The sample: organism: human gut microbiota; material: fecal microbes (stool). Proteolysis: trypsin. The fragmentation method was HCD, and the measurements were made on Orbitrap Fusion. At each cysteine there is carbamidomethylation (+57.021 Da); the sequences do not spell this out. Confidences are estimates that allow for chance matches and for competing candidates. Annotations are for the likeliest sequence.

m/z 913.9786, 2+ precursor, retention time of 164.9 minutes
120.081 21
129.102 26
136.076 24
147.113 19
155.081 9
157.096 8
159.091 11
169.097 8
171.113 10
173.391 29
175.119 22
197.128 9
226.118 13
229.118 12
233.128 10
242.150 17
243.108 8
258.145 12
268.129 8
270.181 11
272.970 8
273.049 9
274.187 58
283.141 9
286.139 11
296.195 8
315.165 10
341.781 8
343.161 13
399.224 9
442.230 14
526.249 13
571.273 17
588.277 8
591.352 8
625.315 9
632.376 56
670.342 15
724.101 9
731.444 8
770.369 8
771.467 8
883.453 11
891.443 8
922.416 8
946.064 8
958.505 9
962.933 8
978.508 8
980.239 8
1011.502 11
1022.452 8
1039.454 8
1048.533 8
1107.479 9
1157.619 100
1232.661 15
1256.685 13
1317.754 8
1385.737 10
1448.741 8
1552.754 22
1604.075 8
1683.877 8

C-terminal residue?
The residue is lysine (K).

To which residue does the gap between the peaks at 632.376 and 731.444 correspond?
Between the peaks lies a gap of 99.068, matching valine (V), for which the residue mass is 99.068.

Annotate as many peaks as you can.
| m/z | ion |
|---|---|
| 147.113 | y1 +K |
| 632.376 | y5 |
| 731.444 | y6 +V |
| 1157.619 | y10 |
| 1256.685 | y11 +V |
| 1385.737 | y12 +E |
| 286.139 | b3 +GDL |
| 343.161 | b4 +G |
| 442.230 | b5 +V |
| 571.273 | b6 +E |
| 670.342 | b7 +V |
| 129.102 | y1-H2O |
| 268.129 | b3-H2O |
| 258.145 | a3 |
| 315.165 | a4 |
| 270.181 | int LGV |
| 399.224 | int LGVE |
| 526.249 | int PAEEV |
| 120.081 | imm F |

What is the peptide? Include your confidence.
GDLGVEVPAEEVPFLQK (firm)